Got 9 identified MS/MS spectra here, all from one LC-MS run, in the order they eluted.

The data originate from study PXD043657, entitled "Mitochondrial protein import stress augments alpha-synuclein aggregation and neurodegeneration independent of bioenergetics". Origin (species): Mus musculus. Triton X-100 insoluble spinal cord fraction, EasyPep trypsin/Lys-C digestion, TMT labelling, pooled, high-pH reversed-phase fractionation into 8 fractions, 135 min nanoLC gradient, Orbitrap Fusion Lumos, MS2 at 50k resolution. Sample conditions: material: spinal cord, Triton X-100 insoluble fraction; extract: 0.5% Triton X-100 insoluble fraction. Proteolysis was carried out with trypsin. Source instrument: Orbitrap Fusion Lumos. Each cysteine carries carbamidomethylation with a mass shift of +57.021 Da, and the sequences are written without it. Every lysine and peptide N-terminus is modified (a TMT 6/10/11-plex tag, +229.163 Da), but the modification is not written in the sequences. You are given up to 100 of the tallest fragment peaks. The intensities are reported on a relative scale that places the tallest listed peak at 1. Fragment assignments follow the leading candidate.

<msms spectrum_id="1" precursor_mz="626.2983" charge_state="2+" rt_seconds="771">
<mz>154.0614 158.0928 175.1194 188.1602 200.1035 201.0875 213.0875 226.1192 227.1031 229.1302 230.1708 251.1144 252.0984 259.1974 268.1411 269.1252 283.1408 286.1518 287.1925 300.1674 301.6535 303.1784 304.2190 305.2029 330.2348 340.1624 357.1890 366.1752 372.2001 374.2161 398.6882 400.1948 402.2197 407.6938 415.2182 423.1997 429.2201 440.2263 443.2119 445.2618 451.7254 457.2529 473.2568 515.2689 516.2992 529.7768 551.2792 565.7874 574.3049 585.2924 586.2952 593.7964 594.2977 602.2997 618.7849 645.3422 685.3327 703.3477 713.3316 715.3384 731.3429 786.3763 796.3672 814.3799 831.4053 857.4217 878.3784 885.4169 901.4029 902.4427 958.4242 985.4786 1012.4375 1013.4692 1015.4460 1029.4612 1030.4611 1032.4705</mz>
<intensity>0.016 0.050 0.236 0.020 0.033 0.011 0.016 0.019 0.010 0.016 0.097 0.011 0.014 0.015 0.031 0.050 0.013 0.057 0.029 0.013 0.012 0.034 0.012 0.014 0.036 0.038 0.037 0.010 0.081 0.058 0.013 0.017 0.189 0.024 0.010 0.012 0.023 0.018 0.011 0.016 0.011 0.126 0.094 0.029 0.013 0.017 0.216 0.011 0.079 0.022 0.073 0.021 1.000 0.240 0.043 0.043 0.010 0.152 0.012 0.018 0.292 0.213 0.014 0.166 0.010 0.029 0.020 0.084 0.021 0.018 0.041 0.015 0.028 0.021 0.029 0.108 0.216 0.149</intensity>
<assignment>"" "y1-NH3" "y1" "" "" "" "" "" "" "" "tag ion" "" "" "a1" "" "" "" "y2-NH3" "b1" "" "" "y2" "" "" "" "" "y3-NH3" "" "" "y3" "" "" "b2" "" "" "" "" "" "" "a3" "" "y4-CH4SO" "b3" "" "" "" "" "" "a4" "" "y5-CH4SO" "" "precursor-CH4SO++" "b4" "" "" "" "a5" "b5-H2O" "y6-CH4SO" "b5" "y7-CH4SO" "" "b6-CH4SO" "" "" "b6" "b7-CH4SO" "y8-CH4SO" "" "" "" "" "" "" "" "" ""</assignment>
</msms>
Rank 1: GDAEEM[Oxidation]AQR, probability 0.99

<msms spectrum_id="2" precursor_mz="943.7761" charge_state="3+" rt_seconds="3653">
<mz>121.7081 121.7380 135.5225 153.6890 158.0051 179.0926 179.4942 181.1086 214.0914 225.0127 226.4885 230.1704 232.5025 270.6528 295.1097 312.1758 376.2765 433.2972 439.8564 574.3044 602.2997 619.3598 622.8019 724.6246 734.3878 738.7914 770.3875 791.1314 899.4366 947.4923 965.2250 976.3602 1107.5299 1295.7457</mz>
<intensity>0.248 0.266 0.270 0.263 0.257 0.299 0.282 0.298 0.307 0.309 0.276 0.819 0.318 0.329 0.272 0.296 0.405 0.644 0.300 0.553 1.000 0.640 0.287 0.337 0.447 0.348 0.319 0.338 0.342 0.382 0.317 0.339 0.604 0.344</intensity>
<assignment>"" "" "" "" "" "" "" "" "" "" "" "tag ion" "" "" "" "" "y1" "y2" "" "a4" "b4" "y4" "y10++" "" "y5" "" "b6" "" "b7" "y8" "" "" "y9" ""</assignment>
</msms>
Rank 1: GEGEPAEQSGDLDAHCGGVDGEGK, probability 0.90

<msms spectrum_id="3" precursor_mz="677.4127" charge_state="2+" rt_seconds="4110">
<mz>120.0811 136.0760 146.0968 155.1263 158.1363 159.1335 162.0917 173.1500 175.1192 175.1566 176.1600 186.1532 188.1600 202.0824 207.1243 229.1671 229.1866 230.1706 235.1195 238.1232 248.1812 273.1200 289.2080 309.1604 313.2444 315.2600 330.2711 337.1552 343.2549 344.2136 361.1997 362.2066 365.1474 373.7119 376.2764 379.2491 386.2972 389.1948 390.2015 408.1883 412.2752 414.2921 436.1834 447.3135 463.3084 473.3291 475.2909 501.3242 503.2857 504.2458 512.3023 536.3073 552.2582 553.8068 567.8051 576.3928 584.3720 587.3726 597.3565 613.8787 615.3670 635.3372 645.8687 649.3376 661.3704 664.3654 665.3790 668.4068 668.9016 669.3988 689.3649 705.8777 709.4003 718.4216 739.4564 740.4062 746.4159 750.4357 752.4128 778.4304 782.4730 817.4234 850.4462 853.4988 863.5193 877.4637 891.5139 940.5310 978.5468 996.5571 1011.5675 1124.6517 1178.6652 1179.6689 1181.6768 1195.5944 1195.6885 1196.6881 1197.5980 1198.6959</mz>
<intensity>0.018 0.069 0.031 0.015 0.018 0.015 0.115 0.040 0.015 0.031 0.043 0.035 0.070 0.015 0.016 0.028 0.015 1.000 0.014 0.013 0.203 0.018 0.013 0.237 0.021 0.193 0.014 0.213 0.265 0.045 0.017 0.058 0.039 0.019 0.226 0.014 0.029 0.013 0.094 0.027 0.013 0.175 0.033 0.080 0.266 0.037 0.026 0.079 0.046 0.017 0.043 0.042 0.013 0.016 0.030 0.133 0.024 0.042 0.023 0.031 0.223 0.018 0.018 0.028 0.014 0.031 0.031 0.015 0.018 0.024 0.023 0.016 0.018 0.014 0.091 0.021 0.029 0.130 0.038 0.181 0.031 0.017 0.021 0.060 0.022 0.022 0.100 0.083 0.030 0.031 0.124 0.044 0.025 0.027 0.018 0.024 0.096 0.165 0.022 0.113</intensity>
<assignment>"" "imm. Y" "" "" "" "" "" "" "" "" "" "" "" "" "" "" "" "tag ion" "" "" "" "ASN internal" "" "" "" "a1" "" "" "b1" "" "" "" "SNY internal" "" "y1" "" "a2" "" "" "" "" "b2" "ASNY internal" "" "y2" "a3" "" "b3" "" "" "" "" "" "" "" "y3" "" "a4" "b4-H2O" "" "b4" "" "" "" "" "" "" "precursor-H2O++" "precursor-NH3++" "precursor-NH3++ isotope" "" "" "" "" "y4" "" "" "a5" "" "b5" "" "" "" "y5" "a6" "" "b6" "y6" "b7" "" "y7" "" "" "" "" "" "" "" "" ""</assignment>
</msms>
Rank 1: LASNYISK, probability 0.99

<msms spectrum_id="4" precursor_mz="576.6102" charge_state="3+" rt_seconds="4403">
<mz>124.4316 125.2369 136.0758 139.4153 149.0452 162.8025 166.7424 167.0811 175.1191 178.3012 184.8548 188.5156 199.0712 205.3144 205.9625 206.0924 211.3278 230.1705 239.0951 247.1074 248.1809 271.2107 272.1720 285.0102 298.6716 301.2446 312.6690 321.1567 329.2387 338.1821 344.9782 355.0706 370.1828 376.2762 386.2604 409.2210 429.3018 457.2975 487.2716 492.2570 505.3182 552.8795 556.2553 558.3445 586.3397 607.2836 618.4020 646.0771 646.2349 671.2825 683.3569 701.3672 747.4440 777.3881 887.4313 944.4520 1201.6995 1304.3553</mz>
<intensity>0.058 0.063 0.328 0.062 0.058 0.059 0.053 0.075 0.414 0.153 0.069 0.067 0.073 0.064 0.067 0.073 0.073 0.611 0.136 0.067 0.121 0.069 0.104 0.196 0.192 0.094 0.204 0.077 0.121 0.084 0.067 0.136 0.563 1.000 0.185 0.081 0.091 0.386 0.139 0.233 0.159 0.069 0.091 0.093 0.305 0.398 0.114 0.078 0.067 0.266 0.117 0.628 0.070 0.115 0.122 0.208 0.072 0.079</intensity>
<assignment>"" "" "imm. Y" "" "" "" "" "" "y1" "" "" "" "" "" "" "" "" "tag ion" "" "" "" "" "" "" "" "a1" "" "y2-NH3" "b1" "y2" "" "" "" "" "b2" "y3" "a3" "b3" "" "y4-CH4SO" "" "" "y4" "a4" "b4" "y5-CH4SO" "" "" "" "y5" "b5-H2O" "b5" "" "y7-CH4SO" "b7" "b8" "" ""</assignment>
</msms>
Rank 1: VGAEDADGIDM[Oxidation]AYR, probability 0.99

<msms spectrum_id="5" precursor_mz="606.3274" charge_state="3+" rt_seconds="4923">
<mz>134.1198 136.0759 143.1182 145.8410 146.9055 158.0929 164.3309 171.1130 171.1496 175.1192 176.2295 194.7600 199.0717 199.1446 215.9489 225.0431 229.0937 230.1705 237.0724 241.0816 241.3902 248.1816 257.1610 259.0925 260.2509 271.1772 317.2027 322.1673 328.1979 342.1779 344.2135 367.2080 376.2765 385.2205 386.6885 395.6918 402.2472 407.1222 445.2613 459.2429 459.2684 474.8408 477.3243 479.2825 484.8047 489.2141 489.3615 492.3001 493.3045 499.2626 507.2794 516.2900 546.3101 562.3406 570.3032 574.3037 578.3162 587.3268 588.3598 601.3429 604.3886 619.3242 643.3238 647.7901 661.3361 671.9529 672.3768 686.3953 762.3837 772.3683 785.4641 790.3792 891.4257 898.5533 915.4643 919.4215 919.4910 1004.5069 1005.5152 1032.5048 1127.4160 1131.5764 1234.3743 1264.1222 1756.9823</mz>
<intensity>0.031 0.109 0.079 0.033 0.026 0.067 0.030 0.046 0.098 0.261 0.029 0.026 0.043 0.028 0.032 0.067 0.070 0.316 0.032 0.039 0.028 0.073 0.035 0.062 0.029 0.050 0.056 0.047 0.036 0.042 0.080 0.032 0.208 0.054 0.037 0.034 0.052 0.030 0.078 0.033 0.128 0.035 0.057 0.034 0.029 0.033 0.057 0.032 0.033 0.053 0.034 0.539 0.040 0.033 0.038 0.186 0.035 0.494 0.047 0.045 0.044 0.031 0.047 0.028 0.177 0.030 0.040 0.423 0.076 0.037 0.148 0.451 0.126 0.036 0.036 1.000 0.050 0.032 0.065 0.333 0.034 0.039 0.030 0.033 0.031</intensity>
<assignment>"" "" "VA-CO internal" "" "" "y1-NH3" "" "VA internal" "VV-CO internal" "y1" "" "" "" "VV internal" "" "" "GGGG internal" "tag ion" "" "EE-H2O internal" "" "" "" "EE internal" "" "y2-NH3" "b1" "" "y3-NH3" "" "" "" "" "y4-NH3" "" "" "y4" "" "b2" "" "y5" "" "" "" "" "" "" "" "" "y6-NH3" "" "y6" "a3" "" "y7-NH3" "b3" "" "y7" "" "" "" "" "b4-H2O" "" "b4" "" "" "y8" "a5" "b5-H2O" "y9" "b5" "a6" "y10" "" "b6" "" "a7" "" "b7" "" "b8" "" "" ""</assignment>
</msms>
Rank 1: SQESEELVVAGGGGLR, probability 0.99

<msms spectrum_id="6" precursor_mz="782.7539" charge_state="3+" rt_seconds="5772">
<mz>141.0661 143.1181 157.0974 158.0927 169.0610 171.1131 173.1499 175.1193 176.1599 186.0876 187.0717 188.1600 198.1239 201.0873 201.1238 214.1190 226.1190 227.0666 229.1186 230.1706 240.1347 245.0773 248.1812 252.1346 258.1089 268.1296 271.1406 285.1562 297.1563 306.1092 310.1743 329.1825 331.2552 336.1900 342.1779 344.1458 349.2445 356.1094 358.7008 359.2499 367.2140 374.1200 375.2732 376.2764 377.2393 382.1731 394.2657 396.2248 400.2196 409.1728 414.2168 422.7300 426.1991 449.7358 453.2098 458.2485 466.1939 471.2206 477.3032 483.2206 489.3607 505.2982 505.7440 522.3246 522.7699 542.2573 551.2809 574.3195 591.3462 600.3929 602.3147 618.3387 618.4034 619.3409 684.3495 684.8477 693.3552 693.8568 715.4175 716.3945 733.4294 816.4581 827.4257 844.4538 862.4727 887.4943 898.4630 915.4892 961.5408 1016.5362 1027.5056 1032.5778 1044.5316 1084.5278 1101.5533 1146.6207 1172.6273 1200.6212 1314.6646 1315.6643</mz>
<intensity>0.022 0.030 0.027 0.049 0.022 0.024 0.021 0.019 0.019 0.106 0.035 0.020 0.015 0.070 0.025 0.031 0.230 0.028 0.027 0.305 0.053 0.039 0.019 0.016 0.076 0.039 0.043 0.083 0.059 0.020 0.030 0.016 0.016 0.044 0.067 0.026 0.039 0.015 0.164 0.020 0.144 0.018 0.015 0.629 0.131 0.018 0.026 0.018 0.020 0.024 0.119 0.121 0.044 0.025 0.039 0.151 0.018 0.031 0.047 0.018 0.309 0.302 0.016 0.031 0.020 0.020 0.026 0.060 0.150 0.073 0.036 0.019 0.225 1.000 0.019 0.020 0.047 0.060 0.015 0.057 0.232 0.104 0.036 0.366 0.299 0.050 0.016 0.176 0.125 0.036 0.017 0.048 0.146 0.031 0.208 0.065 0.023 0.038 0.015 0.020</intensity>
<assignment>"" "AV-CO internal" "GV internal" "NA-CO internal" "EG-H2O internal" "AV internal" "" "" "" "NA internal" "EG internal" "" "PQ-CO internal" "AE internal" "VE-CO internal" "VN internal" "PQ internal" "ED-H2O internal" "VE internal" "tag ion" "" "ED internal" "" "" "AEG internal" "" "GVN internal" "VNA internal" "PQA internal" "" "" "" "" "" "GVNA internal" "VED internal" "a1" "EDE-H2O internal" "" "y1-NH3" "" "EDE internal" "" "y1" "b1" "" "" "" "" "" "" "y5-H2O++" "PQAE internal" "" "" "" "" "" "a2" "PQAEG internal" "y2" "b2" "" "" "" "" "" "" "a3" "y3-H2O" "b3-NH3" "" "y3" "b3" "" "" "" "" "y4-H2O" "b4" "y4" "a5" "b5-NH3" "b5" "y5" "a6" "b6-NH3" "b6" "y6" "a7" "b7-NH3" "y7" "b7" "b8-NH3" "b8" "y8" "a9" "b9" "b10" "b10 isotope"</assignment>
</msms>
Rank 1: FQNPQAEGVNAVEDEIK, probability 0.99

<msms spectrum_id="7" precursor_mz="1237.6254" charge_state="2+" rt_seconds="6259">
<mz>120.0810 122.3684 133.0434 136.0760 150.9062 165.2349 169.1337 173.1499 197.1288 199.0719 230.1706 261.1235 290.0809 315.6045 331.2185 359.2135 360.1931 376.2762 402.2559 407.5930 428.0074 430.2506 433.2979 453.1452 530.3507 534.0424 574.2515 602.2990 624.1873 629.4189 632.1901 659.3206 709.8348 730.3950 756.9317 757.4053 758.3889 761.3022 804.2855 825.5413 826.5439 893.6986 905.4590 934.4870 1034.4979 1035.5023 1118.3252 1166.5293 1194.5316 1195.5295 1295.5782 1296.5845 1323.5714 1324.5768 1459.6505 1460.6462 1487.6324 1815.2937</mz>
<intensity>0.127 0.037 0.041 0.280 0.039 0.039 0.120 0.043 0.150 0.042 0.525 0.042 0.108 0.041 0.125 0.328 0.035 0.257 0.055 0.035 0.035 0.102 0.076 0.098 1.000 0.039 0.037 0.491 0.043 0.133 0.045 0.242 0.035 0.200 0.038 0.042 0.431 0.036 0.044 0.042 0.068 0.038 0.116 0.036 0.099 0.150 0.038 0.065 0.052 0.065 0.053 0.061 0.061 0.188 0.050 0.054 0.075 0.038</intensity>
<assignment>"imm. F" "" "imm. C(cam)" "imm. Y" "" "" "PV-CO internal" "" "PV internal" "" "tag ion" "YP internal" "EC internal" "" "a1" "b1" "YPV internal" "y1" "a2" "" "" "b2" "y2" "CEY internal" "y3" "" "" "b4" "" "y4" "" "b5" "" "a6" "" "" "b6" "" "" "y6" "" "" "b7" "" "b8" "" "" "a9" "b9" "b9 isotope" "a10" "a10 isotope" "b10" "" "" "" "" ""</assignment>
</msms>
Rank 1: EAGDGVFECEYYPVVPGK, probability 0.99

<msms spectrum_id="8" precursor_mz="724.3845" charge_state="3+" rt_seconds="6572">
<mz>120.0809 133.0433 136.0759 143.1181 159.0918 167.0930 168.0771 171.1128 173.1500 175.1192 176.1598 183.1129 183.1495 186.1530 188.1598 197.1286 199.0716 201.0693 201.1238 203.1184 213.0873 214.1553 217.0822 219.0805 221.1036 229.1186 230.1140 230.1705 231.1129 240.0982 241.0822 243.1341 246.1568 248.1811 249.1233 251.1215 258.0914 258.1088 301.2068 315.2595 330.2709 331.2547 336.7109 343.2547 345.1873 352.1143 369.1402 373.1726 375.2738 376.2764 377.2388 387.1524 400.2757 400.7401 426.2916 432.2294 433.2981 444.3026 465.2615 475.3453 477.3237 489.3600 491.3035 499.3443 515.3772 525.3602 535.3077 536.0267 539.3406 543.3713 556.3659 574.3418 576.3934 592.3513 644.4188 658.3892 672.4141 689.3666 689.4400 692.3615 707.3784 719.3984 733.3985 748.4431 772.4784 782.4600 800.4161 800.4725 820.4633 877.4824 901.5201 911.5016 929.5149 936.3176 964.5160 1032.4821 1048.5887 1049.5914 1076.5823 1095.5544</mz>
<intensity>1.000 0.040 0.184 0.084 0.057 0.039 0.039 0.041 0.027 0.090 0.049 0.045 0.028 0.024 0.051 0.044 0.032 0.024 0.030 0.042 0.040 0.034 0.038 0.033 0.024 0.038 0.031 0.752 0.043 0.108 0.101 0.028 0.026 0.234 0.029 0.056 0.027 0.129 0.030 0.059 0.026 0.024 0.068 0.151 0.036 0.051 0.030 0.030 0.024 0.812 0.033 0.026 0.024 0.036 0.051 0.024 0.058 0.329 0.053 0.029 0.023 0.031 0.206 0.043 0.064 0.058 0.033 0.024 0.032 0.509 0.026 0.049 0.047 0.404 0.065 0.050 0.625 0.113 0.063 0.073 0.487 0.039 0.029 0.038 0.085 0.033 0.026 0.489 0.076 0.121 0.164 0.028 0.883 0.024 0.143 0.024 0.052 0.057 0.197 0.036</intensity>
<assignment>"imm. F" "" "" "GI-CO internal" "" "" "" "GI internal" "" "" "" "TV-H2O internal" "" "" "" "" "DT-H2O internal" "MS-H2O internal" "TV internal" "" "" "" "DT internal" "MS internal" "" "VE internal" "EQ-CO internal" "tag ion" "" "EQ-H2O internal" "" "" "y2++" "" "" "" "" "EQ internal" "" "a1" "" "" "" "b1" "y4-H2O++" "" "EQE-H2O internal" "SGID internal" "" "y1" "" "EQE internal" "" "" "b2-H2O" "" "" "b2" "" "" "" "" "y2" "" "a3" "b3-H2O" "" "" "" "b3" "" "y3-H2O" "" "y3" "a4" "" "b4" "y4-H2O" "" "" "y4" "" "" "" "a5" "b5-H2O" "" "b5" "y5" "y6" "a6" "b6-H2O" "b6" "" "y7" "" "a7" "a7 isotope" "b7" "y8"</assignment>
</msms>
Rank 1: LTVEQEFMSGIDTDK, probability 0.99

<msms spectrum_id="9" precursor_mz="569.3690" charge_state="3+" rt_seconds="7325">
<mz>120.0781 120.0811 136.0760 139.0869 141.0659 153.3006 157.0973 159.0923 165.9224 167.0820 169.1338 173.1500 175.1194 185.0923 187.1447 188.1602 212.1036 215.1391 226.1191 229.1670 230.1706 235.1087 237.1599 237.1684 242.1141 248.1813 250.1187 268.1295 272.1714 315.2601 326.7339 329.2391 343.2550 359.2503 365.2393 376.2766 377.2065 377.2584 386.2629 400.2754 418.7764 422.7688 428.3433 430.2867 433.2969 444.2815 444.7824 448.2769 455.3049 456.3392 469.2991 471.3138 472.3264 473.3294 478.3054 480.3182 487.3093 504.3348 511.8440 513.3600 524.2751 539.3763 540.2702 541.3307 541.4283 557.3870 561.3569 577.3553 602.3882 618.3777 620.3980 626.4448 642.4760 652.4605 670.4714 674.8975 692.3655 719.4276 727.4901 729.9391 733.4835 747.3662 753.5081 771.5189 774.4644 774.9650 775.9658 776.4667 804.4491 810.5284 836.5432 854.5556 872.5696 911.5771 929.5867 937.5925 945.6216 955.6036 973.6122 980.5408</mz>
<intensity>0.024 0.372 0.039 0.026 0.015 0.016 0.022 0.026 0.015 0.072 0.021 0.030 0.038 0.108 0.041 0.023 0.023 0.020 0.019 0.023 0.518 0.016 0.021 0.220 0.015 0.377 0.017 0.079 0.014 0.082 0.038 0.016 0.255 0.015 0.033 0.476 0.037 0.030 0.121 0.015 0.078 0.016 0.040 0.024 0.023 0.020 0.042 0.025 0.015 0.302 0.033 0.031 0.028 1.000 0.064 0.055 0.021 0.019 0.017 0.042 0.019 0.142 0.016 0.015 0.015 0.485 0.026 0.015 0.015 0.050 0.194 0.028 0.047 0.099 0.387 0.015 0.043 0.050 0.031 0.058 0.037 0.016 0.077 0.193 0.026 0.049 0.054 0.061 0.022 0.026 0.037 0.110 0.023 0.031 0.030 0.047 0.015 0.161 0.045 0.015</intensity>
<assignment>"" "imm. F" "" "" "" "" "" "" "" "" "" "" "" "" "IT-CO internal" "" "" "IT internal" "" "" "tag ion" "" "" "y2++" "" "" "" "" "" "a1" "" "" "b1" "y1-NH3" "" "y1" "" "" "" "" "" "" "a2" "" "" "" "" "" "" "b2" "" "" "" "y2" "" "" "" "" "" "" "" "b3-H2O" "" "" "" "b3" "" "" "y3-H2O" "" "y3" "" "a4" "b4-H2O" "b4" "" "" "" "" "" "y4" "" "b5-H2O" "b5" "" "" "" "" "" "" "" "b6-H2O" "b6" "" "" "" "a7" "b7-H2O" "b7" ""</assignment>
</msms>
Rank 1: LITITTTLFPK, probability 0.99